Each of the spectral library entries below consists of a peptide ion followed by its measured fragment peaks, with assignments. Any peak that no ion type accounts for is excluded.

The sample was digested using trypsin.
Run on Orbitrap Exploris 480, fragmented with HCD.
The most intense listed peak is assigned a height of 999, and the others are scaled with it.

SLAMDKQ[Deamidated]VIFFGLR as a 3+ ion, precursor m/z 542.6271
120.081|999 (F immonium)
173.129|896 (a2)
201.123|715 (b2)
639.362|346 (y5)
175.119|243 (y1)
492.292|235 (y4)
752.444|212 (y6)
229.118|171 (Q[Deamidated]V internal)
980.556|157 (y8)
233.165|155 (IF-CO internal)
851.514|153 (y7)
775.373|140 (b7)
874.428|135 (b8)
345.227|119 (y3)
261.159|97 (IF internal)
Assignment confidence: almost certain

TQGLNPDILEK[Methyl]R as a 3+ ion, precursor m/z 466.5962
442.763|999 (y7++)
884.522|775 (y7)
584.841|489 (y10++)
336.724|379 (y5++)
499.784|355 (y8++)
428.262|343 (y3-H2O)
541.345|338 (y4-H2O)
175.119|334 (y1)
317.228|303 (y2)
672.451|292 (y5)
230.115|281 (b2)
559.357|217 (y4)
491.276|189 (y8-NH3++)
158.093|169 (y1-NH3)
Assignment confidence: highly likely

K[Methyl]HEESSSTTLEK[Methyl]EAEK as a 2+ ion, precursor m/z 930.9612
921.957|999 (prec-H2O++)
857.912|926 (b15++)
757.870|600 (b13++)
793.386|566 (b14++)
1581.751|421 (y14)
280.176|395 (b2)
859.911|321 (y15++)
1243.576|292 (b11)
618.343|246 (y5)
1323.655|187 (y12)
1452.709|176 (y13)
1718.817|172 (y15)
476.235|154 (y4)
538.263|143 (b4)
409.219|141 (b3)
1114.536|120 (b10)
347.191|112 (y3)
747.390|100 (y6)
1385.703|89 (b12)
1435.676|85 (y13-NH3)
849.400|79 (b15-NH3++)
1001.453|78 (b9)
1149.595|76 (y10)
1563.731|72 (y14-H2O)
1236.624|72 (y11)
1514.723|68 (b13)
1062.571|67 (y9)
961.515|66 (y8)
391.207|63 (b3-H2O)
Assignment confidence: highly likely